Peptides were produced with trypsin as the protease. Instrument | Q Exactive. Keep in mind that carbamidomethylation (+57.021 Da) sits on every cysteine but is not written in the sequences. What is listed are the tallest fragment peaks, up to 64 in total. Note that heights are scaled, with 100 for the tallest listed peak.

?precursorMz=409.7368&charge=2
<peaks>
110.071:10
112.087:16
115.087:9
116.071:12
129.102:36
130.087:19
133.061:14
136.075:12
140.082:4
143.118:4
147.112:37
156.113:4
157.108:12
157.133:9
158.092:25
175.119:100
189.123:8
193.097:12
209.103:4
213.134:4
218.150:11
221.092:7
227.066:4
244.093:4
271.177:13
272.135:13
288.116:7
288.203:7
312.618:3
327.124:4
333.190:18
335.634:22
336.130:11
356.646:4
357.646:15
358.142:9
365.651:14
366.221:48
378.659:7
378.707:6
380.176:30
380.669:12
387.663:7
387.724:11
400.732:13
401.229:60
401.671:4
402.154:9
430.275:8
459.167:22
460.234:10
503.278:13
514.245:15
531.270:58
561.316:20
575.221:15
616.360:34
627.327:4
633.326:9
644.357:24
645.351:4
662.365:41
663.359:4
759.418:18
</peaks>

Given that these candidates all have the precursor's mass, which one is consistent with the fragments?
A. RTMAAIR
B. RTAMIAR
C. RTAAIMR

Best fit: A
Matched b and y ions per candidate: 8 for A, 5 for B and 4 for C.

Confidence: 0.98
What each peak is:
mz,ion
175.119,y1
531.270,b5
662.365,y6
616.360,a6
158.092,y1-NH3
644.357,b6
561.316,y5
112.087,imm. R-NH3
514.245,b5-NH3
271.177,y2-NH3
503.278,a5
400.732,prec-H2O++
157.108,y1-H2O
460.234,b4
430.275,y4
288.203,y2
627.327,b6-NH3